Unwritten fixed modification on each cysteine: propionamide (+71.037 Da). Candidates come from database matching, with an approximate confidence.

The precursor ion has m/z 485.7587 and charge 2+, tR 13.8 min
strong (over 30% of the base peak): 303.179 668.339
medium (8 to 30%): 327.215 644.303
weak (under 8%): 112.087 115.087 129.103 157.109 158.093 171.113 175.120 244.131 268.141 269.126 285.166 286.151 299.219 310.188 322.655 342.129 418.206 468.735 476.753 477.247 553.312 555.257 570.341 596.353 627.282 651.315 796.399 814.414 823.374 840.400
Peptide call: IGRPEDQR
Confidence in the match: 0.99
Other candidates: nothing close
Mods: none; Error: +3.8 ppm; Explained intensity: 93%; Backbone bonds with an ion: 5 of 7; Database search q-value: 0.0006; Specificity: one end was not made by the enzyme
Fragment ions: 668.34: b6 | 303.18: y2 | 644.30: y5 | 327.22: b3 | 840.40: y7-NH3 | 175.12: y1 | 286.15: y2-NH3 | 477.25: p-NH3^2 | 796.40: b7 | 553.31: b5 | 285.17: y2-H2O | 112.09: imm. R-NH3 | 310.19: b3-NH3 | 651.32: b6-NH3 | 418.21: y3 | 171.11: b2 | 342.13: PED internal | 158.09: y1-NH3 | 299.22: a3 | 627.28: y5-NH3 | 476.75: p-H2O^2 | 157.11: y1-H2O | 322.66: y5^2

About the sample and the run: Sample organism: Desulfofundulus sp. TPOSR. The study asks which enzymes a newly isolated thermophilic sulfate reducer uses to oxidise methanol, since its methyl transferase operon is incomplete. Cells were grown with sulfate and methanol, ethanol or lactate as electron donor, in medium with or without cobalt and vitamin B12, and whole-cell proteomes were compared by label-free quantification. Sample details: strain: TPOSR (DSM 110707); genome: GCF_011393055.1; material: cells; treatment: lactate (20 mM) as electron donor; time: mid-exponential phase. Proteolysis: trypsin. Fragment spectra were generated by HCD and measured on Orbitrap Exploris 480.